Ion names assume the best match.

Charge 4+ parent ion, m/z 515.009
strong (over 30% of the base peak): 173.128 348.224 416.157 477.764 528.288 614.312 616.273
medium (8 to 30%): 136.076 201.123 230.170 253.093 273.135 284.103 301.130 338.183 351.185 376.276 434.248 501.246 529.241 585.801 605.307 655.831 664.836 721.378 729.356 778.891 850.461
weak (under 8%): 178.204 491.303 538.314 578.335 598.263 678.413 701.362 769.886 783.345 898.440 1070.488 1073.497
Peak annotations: y1 +K(+229.16) (376.276) | y3 2+ +YR (348.224) | y5 2+ +GD (434.248) | y6 2+ +S (477.764) | y7 2+ +T (528.288) | y8 2+ +D (585.801) | y9 2+ +G (614.312) | y10 2+ +T (664.836) | y11 2+ +I (721.378) | y12 2+ +D (778.891) | b2 +SL (201.123) | b4 +YH (501.246) | b5 +D (616.273) | b6 +I (729.356) | y3-NH3 (678.413) | y5-NH3 (850.461) | y9-H2O 2+ (605.307) | y10-H2O 2+ (655.831) | y12-H2O 2+ (769.886) | b5-H2O (598.263) | a2 (173.128) | a6 (701.362) | internal HD (253.093) | internal YH-CO (273.135) | internal YH (301.130) | internal YHD (416.157) | internal LYHD (529.241) | immonium Y (136.076) | cleaved tag (230.170)
Interpretation: SLYHDITGDTSGDYRK(+229.16)
Est. probability: 99%
Modifications: a TMT 6/10/11-plex tag on K16 | Chemical formula: C86[13C]4H138N23[15N]O31 | Monoisotopic mass: 2056.0064 Da | Explained intensity: 91% | Bond coverage: 11 of 15 | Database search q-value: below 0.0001 | Species: Mus musculus | Neutral mass: 2056.007 Da | Stretches of unproven order: S1-L2, Y3-H4, G12-D13, Y14-R15

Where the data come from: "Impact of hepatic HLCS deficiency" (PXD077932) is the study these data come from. The sample under study is from Mus musculus. Recorded for this sample: run type: fraction series; material: liver; genotype: Hlcs floxed; time: 24 h fasted; tmt mix: eGFP-injected control and iCre-injected Hlcs liver knockout; fraction: 20. The proteins were cleaved with trypsin. Acquired on Orbitrap Fusion Lumos with HCD.